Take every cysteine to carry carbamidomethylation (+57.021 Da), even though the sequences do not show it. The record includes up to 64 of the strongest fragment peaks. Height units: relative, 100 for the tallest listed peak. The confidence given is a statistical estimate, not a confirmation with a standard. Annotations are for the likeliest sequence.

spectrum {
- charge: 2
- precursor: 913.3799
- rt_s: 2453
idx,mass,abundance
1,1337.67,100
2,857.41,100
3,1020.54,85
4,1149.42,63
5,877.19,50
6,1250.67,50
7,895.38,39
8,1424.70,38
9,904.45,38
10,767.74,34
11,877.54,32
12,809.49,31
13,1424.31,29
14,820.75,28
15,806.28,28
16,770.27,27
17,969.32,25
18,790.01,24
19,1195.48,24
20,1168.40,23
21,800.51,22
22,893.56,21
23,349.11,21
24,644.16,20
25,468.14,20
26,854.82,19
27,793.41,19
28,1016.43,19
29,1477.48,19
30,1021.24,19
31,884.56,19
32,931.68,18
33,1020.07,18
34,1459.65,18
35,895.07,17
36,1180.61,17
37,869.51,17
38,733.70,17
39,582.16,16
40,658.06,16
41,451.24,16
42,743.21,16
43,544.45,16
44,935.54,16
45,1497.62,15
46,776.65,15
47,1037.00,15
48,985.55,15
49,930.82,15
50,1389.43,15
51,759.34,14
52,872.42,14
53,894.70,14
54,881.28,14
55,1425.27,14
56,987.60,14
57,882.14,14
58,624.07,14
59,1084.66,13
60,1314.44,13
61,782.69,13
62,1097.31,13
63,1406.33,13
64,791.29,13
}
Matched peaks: 349.11: y3+ +TTK, 857.41: y7+, 1020.54: y8+ +Y, 1149.42: y9+ +E, 1250.67: y10+ +T, 1337.67: y11+ +S, 1424.70: y12+ +S, 806.28: b8+, 969.32: b9+ +Y, 1314.44: b12+ +DET, 1477.48: b13+ +Y, 1195.48: b11-H2O+, 1459.65: b13-H2O+, 904.45: prec-H2O++
Hits: {"SGEQSSTEYDETYTTK": "99%"}
Modifications: none; Mass error: -4.7 ppm; Bonds covered: 8 of 15; Source protein: Transmembrane protein (AB1Y20_011772, A0AB34IKT6); Position in protein: 291-306

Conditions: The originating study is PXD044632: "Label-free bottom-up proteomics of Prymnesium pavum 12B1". The sample analysed here came from Prymnesium parvum. Recorded for this sample: strain: 12B1; material: lyophilized cell pellet; extract: tryptic peptides (urea/SDS lysate). For digestion, trypsin was used. The measurements used Orbitrap Fusion as the mass spectrometer and CID for fragmentation. MS2 resolution: low (0.5 m/z tolerance).